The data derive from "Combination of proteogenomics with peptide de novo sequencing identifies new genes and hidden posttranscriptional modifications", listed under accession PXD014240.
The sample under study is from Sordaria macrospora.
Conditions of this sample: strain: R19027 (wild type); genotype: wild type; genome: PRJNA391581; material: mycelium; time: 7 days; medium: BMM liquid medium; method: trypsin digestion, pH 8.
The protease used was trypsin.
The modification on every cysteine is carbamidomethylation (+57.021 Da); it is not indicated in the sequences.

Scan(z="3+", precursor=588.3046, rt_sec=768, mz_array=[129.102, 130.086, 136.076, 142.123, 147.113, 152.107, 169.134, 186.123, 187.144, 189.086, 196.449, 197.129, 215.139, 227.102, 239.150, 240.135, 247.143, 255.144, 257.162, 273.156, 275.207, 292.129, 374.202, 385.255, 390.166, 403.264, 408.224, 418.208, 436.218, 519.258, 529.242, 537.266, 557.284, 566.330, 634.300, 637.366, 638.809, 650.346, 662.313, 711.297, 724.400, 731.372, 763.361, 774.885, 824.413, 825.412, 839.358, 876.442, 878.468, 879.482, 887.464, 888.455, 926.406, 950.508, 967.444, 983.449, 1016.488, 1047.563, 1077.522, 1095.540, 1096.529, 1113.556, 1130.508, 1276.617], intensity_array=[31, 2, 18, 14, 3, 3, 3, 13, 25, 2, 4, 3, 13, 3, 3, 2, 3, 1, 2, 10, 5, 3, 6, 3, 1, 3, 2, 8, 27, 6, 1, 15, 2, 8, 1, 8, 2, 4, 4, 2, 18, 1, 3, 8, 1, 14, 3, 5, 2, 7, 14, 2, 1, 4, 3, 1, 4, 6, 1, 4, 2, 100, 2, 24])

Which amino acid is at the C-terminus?
Lysine, K.

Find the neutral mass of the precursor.
Neutral mass: 1761.892 Da; formula: (m/z − 1.00728) × 3.

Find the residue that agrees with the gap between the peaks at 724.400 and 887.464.
Taking the difference yields 163.064, in agreement with tyrosine (Y), residue mass 163.063.

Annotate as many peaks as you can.
147.113,y(1)
275.207,y(2)
403.264,y(3)
566.330,y(4)
637.366,y(5)
724.400,y(6)
887.464,y(7)
1016.488,y(8)
1113.556,y(9)
557.284,y(9)^2
1276.617,y(10)
638.809,y(10)^2
731.372,y(12)^2
774.885,y(13)^2
825.412,y(14)^2
215.139,b(2)
650.346,b(6)
374.202,b(7)^2
876.442,b(8)
129.102,y(1)-18
130.086,y(1)-17
385.255,y(3)-18
1095.540,y(9)-18
1096.529,y(9)-17
197.129,b(2)-18
187.144,a(2)
186.123,GK internal
189.086,TS internal
227.102,PE internal
255.144,SGK-18 internal
257.162,QK internal
273.156,SGK internal
292.129,YQ internal
390.166,YPE internal
436.218,SGKY internal
711.297,PEYSAY internal
136.076,imm Y

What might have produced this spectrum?
ITSGKYPEYSAYQKK (0.99)